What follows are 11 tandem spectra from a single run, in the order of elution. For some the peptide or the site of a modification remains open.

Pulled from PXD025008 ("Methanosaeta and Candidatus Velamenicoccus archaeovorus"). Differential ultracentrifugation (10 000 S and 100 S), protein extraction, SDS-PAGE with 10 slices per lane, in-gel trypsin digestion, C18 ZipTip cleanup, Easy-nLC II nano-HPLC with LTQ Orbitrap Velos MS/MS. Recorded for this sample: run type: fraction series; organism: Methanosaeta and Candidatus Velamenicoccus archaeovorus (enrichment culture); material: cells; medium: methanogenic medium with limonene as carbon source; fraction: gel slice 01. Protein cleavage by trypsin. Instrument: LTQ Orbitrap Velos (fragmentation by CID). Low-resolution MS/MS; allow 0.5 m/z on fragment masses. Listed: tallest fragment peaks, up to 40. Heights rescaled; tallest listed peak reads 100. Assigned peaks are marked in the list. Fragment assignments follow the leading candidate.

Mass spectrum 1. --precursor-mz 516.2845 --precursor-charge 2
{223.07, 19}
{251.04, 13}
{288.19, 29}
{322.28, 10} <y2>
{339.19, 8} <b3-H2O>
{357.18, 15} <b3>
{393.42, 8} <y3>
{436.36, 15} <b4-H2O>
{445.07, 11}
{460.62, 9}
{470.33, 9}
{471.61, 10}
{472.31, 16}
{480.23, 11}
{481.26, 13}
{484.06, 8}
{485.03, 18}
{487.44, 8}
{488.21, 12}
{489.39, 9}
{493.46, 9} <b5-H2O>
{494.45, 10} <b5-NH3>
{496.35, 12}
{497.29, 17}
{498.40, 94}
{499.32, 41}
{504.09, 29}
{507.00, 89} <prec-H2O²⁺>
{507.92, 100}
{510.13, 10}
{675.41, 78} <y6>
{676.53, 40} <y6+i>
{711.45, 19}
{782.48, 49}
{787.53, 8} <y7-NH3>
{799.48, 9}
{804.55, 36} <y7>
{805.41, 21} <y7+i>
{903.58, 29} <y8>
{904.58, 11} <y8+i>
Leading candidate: KVEPGQAFR
Posterior probability: 85%
Alternative assignments: nothing close
Modified residues: none | Observed mass: 1030.554 Da | Residues the ladder does not order: P4-Q6, F8-R9

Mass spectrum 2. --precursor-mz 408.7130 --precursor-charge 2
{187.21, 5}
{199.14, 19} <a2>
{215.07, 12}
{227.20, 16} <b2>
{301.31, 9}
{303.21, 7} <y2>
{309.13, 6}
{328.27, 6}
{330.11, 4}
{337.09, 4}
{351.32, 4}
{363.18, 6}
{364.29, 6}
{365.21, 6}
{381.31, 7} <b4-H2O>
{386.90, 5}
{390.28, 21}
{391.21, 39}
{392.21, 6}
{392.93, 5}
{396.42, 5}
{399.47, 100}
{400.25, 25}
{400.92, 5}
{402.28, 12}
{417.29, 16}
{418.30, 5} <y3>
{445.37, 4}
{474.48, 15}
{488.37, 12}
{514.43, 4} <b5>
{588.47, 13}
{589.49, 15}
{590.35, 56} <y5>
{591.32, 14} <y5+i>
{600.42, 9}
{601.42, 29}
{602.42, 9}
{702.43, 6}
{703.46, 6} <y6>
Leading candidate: LIGDDQR
Posterior probability: 45%
Alternative assignments: nothing close
Observed mass: 815.411 Da

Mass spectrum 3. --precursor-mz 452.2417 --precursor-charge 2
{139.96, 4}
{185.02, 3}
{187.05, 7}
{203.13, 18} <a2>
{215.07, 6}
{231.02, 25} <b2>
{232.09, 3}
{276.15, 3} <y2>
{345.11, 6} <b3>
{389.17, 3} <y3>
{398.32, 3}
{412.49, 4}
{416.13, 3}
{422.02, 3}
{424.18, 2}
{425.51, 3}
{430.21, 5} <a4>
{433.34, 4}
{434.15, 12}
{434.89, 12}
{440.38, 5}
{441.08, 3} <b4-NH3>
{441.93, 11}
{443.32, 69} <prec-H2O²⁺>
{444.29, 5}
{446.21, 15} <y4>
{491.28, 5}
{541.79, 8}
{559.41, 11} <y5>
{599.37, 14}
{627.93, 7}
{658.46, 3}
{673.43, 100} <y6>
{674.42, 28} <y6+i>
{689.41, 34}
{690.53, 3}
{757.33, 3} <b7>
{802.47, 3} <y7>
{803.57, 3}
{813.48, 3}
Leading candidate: TENIGIEK
Posterior probability: 50%
Alternative assignments: TENLGLEK (prob. 50%)
I/L variants: identical fragment masses.
Observed mass: 902.469 Da

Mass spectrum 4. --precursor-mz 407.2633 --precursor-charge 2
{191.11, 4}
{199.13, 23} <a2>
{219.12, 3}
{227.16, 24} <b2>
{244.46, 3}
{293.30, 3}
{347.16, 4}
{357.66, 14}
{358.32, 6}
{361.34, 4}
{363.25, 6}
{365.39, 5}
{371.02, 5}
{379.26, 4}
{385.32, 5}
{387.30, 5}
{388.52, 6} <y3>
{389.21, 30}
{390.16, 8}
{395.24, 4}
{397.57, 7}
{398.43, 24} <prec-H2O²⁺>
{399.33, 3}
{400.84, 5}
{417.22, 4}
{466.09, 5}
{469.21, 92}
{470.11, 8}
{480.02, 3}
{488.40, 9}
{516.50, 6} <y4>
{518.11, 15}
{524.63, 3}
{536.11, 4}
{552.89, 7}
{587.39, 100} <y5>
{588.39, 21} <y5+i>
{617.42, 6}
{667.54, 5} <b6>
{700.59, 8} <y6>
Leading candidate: ILAQLQK
Posterior probability: 80%
Alternative assignments: nothing close
Observed mass: 812.512 Da

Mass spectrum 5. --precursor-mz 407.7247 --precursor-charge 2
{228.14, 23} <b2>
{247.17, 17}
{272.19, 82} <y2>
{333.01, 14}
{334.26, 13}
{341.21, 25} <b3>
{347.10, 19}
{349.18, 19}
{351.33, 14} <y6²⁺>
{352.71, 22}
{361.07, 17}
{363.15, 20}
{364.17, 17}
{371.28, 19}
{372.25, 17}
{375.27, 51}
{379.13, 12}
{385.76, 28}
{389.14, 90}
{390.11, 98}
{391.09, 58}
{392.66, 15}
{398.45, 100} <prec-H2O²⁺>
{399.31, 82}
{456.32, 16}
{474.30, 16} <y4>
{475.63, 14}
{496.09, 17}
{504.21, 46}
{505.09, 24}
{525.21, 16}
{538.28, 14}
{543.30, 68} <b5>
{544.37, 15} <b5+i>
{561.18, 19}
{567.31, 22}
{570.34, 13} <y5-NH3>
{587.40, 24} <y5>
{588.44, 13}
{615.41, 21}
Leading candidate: LNLSDPR
Posterior probability: 60%
Alternative assignments: nothing close
Observed mass: 813.435 Da

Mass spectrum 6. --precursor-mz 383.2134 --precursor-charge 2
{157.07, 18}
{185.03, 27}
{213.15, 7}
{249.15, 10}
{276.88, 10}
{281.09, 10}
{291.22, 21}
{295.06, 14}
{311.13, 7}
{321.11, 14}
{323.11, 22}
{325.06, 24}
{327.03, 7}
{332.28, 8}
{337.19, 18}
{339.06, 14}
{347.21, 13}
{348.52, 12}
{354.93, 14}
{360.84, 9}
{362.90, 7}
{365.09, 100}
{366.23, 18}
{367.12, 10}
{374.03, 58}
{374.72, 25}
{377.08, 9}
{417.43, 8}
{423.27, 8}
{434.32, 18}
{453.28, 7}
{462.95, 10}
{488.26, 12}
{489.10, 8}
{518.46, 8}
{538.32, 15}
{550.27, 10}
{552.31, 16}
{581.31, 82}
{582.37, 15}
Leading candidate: no reliable match
Observed mass: 764.412 Da

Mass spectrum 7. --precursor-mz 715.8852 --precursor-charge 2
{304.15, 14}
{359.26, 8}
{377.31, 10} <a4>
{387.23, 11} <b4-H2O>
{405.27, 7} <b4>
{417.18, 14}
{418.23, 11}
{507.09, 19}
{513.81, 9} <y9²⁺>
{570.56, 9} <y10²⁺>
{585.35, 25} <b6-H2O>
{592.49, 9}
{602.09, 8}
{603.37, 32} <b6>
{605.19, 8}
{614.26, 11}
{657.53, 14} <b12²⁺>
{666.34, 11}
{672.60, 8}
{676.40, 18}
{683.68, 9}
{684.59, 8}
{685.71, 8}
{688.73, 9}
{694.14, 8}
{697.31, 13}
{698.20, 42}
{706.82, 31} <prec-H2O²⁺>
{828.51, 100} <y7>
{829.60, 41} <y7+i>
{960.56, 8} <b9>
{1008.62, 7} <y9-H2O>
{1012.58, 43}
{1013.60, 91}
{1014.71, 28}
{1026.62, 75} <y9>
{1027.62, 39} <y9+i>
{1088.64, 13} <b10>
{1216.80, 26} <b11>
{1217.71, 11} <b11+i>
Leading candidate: FGSLPTPPYQKPV
Posterior probability: 99%
Alternative assignments: nothing close
Modified residues: none | Observed mass: 1429.756 Da | Residues the ladder does not order: F1-S3, P5-T6, P7-Y9

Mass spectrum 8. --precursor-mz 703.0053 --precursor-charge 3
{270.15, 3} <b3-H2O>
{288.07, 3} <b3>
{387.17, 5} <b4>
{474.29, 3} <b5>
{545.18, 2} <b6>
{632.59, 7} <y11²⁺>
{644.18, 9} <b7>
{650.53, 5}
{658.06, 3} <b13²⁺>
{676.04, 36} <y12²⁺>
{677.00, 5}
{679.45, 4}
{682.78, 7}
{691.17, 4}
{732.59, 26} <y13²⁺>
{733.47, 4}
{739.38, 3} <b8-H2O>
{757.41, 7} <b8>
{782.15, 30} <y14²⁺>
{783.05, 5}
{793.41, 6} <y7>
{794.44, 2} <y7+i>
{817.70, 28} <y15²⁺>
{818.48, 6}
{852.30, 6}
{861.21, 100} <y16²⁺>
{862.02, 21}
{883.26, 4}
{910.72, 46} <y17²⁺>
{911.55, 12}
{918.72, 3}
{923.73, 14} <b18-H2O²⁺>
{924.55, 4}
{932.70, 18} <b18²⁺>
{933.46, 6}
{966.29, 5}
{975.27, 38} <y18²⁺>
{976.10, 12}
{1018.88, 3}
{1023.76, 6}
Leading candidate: ASEVSAVLSEHGFSEM(+15.99)SVPK
Posterior probability: 99%
Alternative assignments: nothing close
Modified residues: oxidation on M16 | Observed mass: 2105.994 Da | Residues the ladder does not order: A1-S2, E10-F13, S14-V18, P19-K20

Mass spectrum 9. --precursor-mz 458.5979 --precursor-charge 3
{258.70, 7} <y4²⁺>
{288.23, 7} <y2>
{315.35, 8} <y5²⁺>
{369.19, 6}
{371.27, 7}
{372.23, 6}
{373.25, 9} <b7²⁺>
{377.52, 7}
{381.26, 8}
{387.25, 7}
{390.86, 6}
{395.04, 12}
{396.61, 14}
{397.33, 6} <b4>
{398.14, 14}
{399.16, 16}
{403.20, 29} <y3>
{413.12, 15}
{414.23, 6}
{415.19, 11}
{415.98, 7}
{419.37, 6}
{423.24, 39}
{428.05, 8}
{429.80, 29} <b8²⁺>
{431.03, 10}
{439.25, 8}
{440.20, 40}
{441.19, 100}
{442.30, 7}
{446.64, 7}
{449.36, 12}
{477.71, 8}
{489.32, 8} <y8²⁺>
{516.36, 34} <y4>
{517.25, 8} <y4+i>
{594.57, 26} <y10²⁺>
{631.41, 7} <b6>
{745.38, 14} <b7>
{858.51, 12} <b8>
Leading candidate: VSPLSFNLIDIR
Posterior probability: 99%
Alternative assignments: nothing close
Modified residues: none | Observed mass: 1372.772 Da | Residues the ladder does not order: V1-S2, P3-L4, S5-F6, I11-R12

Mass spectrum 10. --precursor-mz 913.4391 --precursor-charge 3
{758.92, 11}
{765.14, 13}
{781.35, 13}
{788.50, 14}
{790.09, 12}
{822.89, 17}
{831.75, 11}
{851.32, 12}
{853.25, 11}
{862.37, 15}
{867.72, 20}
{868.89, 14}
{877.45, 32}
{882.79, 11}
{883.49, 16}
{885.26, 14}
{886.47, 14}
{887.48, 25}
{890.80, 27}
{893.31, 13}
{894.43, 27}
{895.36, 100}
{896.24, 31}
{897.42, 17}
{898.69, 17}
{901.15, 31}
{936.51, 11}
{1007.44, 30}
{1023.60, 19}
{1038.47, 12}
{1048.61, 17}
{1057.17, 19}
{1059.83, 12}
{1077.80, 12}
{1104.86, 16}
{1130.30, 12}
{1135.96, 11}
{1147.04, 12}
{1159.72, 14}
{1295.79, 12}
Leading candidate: no confident match
Observed mass: 2737.295 Da

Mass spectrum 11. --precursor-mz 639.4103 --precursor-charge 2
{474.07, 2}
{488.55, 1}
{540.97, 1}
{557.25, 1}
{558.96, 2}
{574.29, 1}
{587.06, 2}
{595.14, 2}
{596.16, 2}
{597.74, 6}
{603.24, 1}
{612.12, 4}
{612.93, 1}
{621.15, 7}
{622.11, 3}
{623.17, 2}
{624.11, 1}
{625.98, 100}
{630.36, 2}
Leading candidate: not identified
Observed mass: 1276.806 Da